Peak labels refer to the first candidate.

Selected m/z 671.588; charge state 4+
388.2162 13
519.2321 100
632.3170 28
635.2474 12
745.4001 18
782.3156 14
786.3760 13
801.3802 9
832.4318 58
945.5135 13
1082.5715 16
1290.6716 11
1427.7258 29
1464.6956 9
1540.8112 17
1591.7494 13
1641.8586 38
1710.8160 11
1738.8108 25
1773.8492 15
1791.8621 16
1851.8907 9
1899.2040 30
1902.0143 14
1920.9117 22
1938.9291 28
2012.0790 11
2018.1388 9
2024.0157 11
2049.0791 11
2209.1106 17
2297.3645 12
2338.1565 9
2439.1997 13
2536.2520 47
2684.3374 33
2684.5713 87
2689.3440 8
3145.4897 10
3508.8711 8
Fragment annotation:
519.2321 y4
832.4318 y7
2536.2520 y21
1641.8586 y14
1427.7258 y12
1938.9291 b16
632.3170 y5
1738.8108 b14
1920.9117 b16-H2O
745.4001 y6
1540.8112 y13
2209.1106 y18
1082.5715 y9
782.3156 b6
1902.0143 y16
945.5135 y8
2439.1997 y20
635.2474 b5
1290.6716 y11
2049.0791 y17
1710.8160 a14
1851.8907 b15
1464.6956 b12
2338.1565 y19
801.3802 b13(2+)
Suggested sequence: FPTEC(+57.02)FFLTLHAHHLSILPSC(+57.02)R (prob. 99%)
PTMs: carbamidomethylation on C5 and carbamidomethylation on C21
Matched intensity: 67%
Bond coverage: 17 of 21
Order not shown by the fragments: F7-L8, P19-R22

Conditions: The sample analysed here came from Mus musculus. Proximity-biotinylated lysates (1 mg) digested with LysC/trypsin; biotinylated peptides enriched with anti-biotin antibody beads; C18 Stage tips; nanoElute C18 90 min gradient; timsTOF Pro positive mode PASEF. Sample details: treatment: proximity-dependent biotinylation of Lima1 interactors; extract: anti-biotin antibody enrichment of biotinylated peptides. Enzymatic digestion was performed using trypsin. MS used: timsTOF Pro. Fragment m/z values are singly charged equivalents where a charge could be assigned, and as recorded otherwise.